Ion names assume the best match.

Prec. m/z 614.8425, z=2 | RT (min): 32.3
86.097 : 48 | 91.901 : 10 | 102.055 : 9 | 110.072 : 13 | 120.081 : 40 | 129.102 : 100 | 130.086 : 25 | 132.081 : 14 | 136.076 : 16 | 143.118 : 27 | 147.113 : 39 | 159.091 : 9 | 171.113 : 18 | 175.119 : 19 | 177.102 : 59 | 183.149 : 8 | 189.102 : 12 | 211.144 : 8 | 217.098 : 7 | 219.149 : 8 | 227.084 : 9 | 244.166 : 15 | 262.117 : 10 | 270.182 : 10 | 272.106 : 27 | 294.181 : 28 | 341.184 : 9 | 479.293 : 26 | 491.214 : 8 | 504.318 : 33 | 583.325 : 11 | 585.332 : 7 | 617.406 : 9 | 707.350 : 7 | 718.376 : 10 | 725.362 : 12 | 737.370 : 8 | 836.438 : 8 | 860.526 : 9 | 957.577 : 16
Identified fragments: y1 (147.11), y2 (294.18), y4 (504.32), y5 (617.41), y7 (860.53), y8 (957.58), y8 2+ (479.29), b2 (272.11), b6 (725.36), y1-H2O (129.10), y1-NH3 (130.09), b6-H2O (707.35), internal LP-CO (183.15), internal LP (211.14), internal KPD (341.18), imm. L/I (86.10), imm. F (120.08)
First choice: C(+39.99)KPDKLPLFK 75%; else other 25%

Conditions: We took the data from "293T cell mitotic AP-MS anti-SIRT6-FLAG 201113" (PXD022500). The sample is from Homo sapiens. Experimental condition: strain: HEK293T; material: cells; treatment: paclitaxel (mitotic arrest); time: mitosis; medium: DMEM with 10% fetal bovine serum; extract: anti-FLAG immunoprecipitation, in-gel digest. The protein sample was treated with trypsin for digestion. How were the spectra acquired? On Q Exactive HF, using HCD.